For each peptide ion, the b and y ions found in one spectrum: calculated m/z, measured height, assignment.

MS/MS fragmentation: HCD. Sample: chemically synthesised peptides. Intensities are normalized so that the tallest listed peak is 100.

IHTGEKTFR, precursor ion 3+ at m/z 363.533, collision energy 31
| 175.119 | 57 | y1;
| 212.121 | 3 | y3 2+;
| 251.150 | 43 | b2;
| 276.169 | 6 | y4 2+;
| 322.187 | 49 | y2;
| 340.690 | 2 | y5 2+;
| 352.198 | 7 | b3;
| 369.201 | 17 | y6 2+;
| 419.725 | 22 | y7 2+;
| 423.235 | 100 | y3;
| 457.740 | 2 | b8 2+;
| 488.254 | 18 | y8 2+;
| 538.262 | 2 | b5;
| 551.330 | 29 | y4;
| 680.373 | 10 | y5;
| 737.394 | 34 | y6;
| 838.442 | 27 | y7

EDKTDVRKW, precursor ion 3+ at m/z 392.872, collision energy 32
| 205.097 | 9 | y1;
| 294.684 | 100 | y4 2+;
| 333.192 | 5 | y2;
| 352.198 | 4 | y5 2+;
| 373.172 | 2 | b3;
| 402.722 | 13 | y6 2+;
| 422.712 | 5 | b7 2+;
| 466.769 | 5 | y7 2+;
| 474.219 | 1 | b4;
| 486.759 | 18 | b8 2+;
| 489.293 | 21 | y3;
| 524.283 | 3 | y8 2+;
| 588.362 | 20 | y4;
| 589.246 | 4 | b5;
| 703.389 | 12 | y5;
| 804.436 | 12 | y6;
| 844.416 | 1 | b7

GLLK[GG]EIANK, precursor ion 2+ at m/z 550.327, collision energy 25
| 147.113 | 23 | y1;
| 171.113 | 16 | b2;
| 261.156 | 29 | y2;
| 284.197 | 12 | b3;
| 332.193 | 35 | y3;
| 408.732 | 10 | y6 2+;
| 445.277 | 16 | y4;
| 465.274 | 100 | y7 2+;
| 521.816 | 29 | y8 2+;
| 526.335 | 20 | b4;
| 574.320 | 40 | y5;
| 655.377 | 10 | b5;
| 768.461 | 19 | b6;
| 816.457 | 48 | y6;
| 839.499 | 19 | b7;
| 929.541 | 28 | y7;
| 953.541 | 9 | b8

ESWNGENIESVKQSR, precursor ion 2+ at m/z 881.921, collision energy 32
| 175.119 | 17 | y1;
| 217.082 | 7 | b2;
| 262.151 | 29 | y2;
| 390.210 | 56 | y3;
| 518.305 | 48 | y4;
| 617.373 | 19 | y5;
| 623.823 | 16 | y11 2+;
| 680.844 | 27 | y12 2+;
| 704.405 | 66 | y6;
| 773.884 | 43 | y13 2+;
| 833.448 | 100 | y7;
| 930.395 | 6 | b8;
| 946.532 | 26 | y8;
| 1060.575 | 78 | y9;
| 1189.617 | 17 | y10;
| 1246.639 | 74 | y11;
| 1360.682 | 42 | y12

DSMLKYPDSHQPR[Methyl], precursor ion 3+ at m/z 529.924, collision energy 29
| 189.135 | 16 | y1;
| 203.066 | 15 | b2;
| 276.156 | 18 | y4 2+;
| 286.187 | 30 | y2;
| 319.672 | 100 | y5 2+;
| 334.107 | 27 | b3;
| 414.246 | 40 | y3;
| 425.712 | 42 | y7 2+;
| 447.191 | 16 | b4;
| 507.244 | 59 | y8 2+;
| 571.291 | 57 | y9 2+;
| 627.833 | 47 | y10 2+;
| 693.353 | 18 | y11 2+;
| 738.349 | 17 | b6;
| 850.417 | 39 | y7;
| 950.429 | 22 | b8;
| 1013.480 | 9 | y8

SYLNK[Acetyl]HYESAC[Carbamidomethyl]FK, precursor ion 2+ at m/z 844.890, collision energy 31
| 147.113 | 23 | y1;
| 251.103 | 95 | b2;
| 294.181 | 23 | y2;
| 364.187 | 16 | b3;
| 454.212 | 43 | y3;
| 521.227 | 16 | y8 2+;
| 525.249 | 14 | y4;
| 612.281 | 41 | y5;
| 648.335 | 17 | b5;
| 663.301 | 22 | y10 2+;
| 719.843 | 70 | y11 2+;
| 741.324 | 46 | y6;
| 785.394 | 24 | b6;
| 801.375 | 14 | y12 2+;
| 904.387 | 89 | y7;
| 1041.446 | 100 | y8;
| 1077.500 | 17 | b8;
| 1211.551 | 23 | y9;
| 1235.569 | 14 | b10;
| 1325.594 | 19 | y10;
| 1395.600 | 23 | b11

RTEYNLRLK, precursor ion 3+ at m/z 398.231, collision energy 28
| 147.113 | 11 | y1;
| 258.156 | 12 | b2;
| 260.197 | 4 | y2;
| 265.195 | 6 | y4 2+;
| 322.216 | 4 | y5 2+;
| 387.199 | 100 | b3;
| 389.198 | 1 | b6 2+;
| 403.748 | 7 | y6 2+;
| 416.298 | 19 | y3;
| 467.249 | 38 | b7 2+;
| 518.793 | 1 | y8 2+;
| 523.791 | 9 | b8 2+;
| 529.382 | 28 | y4;
| 550.262 | 25 | b4;
| 643.425 | 19 | y5;
| 664.305 | 11 | b5;
| 777.389 | 1 | b6;
| 806.488 | 2 | y6